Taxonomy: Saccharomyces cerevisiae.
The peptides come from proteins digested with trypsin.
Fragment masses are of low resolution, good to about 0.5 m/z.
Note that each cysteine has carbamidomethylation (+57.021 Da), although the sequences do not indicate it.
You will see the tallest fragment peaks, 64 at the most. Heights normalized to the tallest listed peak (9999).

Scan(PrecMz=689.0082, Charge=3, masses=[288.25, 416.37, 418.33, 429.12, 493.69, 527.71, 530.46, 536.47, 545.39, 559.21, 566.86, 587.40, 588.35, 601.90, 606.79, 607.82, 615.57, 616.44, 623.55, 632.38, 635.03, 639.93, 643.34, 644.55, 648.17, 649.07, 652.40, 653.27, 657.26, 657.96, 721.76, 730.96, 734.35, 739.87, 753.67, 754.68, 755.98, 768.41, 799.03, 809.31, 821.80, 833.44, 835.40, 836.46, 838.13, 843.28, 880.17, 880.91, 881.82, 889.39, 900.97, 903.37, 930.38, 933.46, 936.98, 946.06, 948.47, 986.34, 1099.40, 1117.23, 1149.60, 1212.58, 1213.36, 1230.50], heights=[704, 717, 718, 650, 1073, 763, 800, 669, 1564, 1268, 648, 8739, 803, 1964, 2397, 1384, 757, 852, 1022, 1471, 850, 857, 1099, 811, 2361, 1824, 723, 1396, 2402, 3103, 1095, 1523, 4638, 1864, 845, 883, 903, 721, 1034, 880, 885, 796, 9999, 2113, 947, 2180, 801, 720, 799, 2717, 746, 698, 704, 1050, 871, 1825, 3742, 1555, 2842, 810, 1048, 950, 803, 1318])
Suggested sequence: EADDESDNKIITFGELLR
Estimated confidence: confident
Modifications: none | Monoisotopic mass: 2064.0011 Da | Error: +0.8 ppm | Share of listed intensity explained: 58% | Backbone bonds with an ion: 10 of 17 | Source protein: Acetyl-coenzyme A synthetase 2 (ACS2, P52910) | Neutral mass: 2064.003 Da | Peptide ends: one end was not made by the enzyme | Order not fixed by the main ion series: E1-A2, D3-E5, S6-D7, N8-I10, E15-L16
Fragment assignments: 288.25 y2 | 587.40 y5 | 734.35 y6 | 835.40 y7 | 418.33 y7^2 | 948.47 y8 | 652.40 y11^2 | 753.67 y13^2 | 933.46 y16^2 | 559.21 b10^2 | 1230.50 b11 | 615.57 b11^2 | 739.87 b13^2 | 768.41 b14^2 | 889.39 b16^2 | 946.06 b17^2 | 643.34 y11-18^2 | 986.34 b9-18 | 493.69 b9-18^2 | 1099.40 b10-18 | 606.79 b11-18^2 | 657.26 b12-18^2 | 730.96 b13-18^2 | 936.98 b17-18^2 | 588.35 y5+i | 836.46 y7+i